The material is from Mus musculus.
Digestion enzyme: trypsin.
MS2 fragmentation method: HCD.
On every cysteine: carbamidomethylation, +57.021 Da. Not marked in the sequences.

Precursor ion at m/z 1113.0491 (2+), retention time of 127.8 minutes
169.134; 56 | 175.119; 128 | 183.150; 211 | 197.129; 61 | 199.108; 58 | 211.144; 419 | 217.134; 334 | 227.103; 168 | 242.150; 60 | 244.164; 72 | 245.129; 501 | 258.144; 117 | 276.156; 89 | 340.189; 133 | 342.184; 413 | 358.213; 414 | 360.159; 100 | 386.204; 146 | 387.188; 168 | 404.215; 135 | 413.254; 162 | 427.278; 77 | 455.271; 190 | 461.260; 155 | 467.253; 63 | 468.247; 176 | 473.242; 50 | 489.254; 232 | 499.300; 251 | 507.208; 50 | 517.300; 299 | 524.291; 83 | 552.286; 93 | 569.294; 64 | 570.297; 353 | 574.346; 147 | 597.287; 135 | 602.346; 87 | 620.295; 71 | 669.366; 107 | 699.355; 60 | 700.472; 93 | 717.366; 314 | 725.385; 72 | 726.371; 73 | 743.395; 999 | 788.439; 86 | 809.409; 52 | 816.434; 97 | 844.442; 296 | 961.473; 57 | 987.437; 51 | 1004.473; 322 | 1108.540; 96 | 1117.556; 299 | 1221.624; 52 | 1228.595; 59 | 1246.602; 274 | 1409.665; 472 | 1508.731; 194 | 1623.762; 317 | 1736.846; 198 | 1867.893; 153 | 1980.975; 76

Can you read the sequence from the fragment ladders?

The neutral mass of the precursor (m/z 1113.0491, 2+) is 2224.084 Da.

y ions, from the C-terminus, starting at water plus a proton (19.018):
y2 276.156: +257.138 = possibly E + K, or R + T
y3 404.215: +128.059 = Q
y4 517.300: +113.085 = L/I
y6 743.395: +226.095 = possibly E + P
y7 844.442: +101.047 = T
y8 1004.473: +160.031 = C(+57.02)
y9 1117.556: +113.083 = L/I
y10 1246.602: +129.046 = E
y11 1409.665: +163.063 = Y
y12 1508.731: +99.066 = V
y13 1623.762: +115.031 = D
y14 1736.846: +113.084 = L/I
y15 1867.893: +131.047 = M
y16 1980.975: +113.082 = L/I
The last y ion falls 244.12 short of MH+, which corresponds to possibly F + P, or L/I + M

The b series goes from the N-terminus, and its starting value is a proton (1.007):
b2 245.129: +244.122 = possibly F + P, or L/I + M
b3 358.213: +113.084 = L/I
b4 489.254: +131.041 = M
b6 717.366: +228.112 = possibly D + L/I, or E + V, or M + P
b7 816.434: +99.068 = V
b9 1108.540: +292.106 = possibly E + Y
b10 1221.624: +113.084 = L/I

The steps fix {244.122}LMLDVYELCT{226.095}LQ{257.138}, where a mass stands for residues that they leave open. Leu and Ile weigh the same, so both are written L.

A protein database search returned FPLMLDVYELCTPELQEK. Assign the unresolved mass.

244.122 Da is FP, whose residues add up to 244.121.
226.095 Da is PE, whose residues add up to 226.095.
257.138 Da is EK, whose residues add up to 257.138.
Peptide mass: 2224.080 Da (calculated).

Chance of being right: 99%
Identified fragments: {"y6": 743.395, "b2": 245.129, "y11": 1409.665, "int(PL)": 211.144, "b3": 358.213, "int(PLM)": 342.184, "int(PLMLD)": 570.297, "a2": 217.134, "y8": 1004.473, "y13": 1623.762, "b6": 717.366, "y4": 517.300, "y9": 1117.556, "y7": 844.442, "y10": 1246.602, "b4": 489.254, "int(PL-CO)": 183.150, "y14": 1736.846, "y12": 1508.731, "int(PLML)": 455.271, "int(PELQ)": 468.247, "y3-NH3": 387.188, "int(PE)": 227.103, "a4": 461.260, "y15": 1867.893, "y3-H2O": 386.204, "y3": 404.215, "int(PELQE)": 597.287, "int(PEL)": 340.189, "y2-H2O": 258.144, "int(PLMLDV)": 669.366, "int(MLD)": 360.159, "b7": 816.434, "b9": 1108.540, "y2": 276.156, "a7": 788.439, "y16": 1980.975, "y6-NH3": 726.371, "y6-H2O": 725.385, "int(LQ)": 242.150, "b6-H2O": 699.355, "y10-H2O": 1228.595, "int(TP)": 199.108, "b10": 1221.624, "int(DVYE)": 507.208, "int(LMLD)": 473.242}